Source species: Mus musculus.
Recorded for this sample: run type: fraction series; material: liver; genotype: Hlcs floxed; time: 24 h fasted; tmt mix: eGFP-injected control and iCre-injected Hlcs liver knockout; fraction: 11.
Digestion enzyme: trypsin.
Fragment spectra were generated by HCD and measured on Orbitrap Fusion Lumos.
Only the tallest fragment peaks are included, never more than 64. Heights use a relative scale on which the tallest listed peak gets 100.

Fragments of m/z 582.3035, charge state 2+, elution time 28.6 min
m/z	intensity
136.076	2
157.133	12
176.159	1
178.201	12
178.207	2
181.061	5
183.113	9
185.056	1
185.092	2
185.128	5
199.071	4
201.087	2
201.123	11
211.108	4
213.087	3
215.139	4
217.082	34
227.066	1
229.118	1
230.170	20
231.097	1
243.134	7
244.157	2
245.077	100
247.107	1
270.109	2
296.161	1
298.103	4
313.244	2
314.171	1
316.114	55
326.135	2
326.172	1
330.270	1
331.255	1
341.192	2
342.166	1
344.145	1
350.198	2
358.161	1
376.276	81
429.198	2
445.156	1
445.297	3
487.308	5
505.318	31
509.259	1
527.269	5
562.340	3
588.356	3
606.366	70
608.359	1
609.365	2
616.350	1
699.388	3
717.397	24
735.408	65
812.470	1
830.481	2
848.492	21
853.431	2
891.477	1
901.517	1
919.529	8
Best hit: DEALETEK[TMT6plex]
P(correct): 99%
PTMs: a TMT 6/10/11-plex tag on K8; Calculated monoisotopic mass: 1162.5920 Da; Error: +0.4 ppm; Explained intensity: 85%; Precursor neutral mass: 1162.592 Da
Annotation: internal-AL-CO at 157.133 | internal-AL at 185.128 | internal-EA at 201.087 | internal-ET-H2O at 213.087 | internal-LE-CO at 215.139 | a2 at 217.082 | b2-H2O at 227.066 | tag ion at 230.170 | internal-ET at 231.097 | internal-LE at 243.134 | b2 at 245.077 | internal-EAL-H2O at 296.161 | b3-H2O at 298.103 | internal-EAL at 314.171 | b3 at 316.114 | y1 at 376.276 | b4 at 429.198 | y2-H2O at 487.308 | y2 at 505.318 | y3-H2O at 588.356 | y3 at 606.366 | y4-H2O at 717.397 | y4 at 735.408 | y5-H2O at 830.481 | y5 at 848.492 | y6-H2O at 901.517 | y6 at 919.529